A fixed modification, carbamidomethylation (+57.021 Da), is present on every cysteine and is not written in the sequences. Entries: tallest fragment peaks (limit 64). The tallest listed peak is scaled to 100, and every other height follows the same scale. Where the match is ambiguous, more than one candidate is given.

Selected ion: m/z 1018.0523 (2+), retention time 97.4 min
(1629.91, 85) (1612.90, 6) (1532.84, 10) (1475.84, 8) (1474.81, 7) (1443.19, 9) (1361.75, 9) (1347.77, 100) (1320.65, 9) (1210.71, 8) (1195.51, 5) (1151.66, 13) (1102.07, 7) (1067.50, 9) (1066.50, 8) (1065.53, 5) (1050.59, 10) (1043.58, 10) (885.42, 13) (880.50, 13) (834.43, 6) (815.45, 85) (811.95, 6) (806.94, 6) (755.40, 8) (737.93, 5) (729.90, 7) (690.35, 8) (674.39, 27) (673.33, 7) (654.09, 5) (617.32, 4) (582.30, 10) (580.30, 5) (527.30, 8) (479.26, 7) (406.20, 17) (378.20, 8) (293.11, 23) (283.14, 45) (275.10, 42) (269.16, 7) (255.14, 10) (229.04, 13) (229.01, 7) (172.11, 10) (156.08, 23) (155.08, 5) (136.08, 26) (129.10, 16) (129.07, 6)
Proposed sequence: [+42.0106]-SYIPGQPVTAVVQRVEIH (99%)
Modifications: acetylation on the N-terminus | Elemental formula: C92H147N25O27 | Mass error: +0.1 ppm | Bond coverage: 10 of 17 | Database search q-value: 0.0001 | Species: Homo sapiens | Observed mass: 2034.090 Da | Order not fixed by the main ion series: S1-Y2, P7-V8, A10-V11, V12-E16
Assignments: 156.08 (y1 +H) | 269.16 (y2 +I) | 880.50 (y7) | 1050.59 (y9 +AV) | 1151.66 (y10 +T) | 1347.77 (y12 +PV) | 674.39 (y12++) | 1475.84 (y13 +Q) | 1532.84 (y14 +G) | 1629.91 (y15 +P) | 815.45 (y15++) | 293.11 (b2 +[+42.0106]-SY) | 406.20 (b3 +I) | 479.26 (y4-H2O) | 729.90 (y13-NH3++) | 1612.90 (y15-NH3) | 806.94 (y15-NH3++) | 275.10 (b2-H2O) | 378.20 (a3) | 155.08 (int PG) | 283.14 (int PGQ) | 136.08 (Imm-Y)

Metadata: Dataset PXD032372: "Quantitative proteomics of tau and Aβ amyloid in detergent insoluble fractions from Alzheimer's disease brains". In terms of species, the sample is from Homo sapiens. Sample conditions: material: frontal cortex; clinical group: Alzheimer's disease. The digest was prepared with Lys-N. Acquisition: HCD on Orbitrap Eclipse.